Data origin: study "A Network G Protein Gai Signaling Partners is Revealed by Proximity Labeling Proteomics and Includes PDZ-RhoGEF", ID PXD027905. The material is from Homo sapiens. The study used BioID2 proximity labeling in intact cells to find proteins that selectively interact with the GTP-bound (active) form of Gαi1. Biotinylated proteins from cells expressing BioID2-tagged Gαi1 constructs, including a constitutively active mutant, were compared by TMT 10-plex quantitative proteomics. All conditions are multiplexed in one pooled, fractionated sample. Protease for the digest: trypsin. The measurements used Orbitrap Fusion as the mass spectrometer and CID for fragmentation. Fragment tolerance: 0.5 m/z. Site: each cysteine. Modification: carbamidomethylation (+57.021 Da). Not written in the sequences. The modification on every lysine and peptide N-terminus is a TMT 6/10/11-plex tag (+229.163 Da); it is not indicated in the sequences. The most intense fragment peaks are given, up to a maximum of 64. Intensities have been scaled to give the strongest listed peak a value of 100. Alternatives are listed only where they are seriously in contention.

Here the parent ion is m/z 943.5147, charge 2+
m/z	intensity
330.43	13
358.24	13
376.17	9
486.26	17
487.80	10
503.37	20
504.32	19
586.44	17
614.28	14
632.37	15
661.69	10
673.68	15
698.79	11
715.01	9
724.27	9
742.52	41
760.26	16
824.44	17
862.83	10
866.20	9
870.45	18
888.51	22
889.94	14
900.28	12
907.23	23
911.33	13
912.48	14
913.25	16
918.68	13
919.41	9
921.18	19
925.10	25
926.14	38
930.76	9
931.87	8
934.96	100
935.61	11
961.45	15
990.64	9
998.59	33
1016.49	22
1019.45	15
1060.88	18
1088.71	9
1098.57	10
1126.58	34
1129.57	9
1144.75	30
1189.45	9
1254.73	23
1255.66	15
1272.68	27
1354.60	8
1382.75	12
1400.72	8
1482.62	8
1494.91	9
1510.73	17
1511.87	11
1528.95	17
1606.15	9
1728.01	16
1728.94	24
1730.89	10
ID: QQQQQQQQQQK
Est. probability: 99%
Mods: only the fixed ones | Formula: C72[13C]8H134N24[15N]2O26 | Theoretical neutral mass: 1885.0172 Da | Error: -1.2 ppm | Share of listed intensity explained: 47% | Backbone bonds with an ion: 10 of 10 | Termini: one end was not made by the enzyme | Stretches of unproven order: none
Matched peaks:
mz,ion
358.24,b1
376.17,y1
486.26,b2
504.32,y2
586.44,a3
614.28,b3
632.37,y3
742.52,b4 or y4-18
870.45,b5
888.51,y5
934.96,parent-18(2+)
998.59,b6
1016.49,y6
1098.57,a7
1126.58,b7
1144.75,y7
1254.73,b8
1272.68,y8
1382.75,b9
1400.72,y9
1510.73,b10
1511.87,b10+i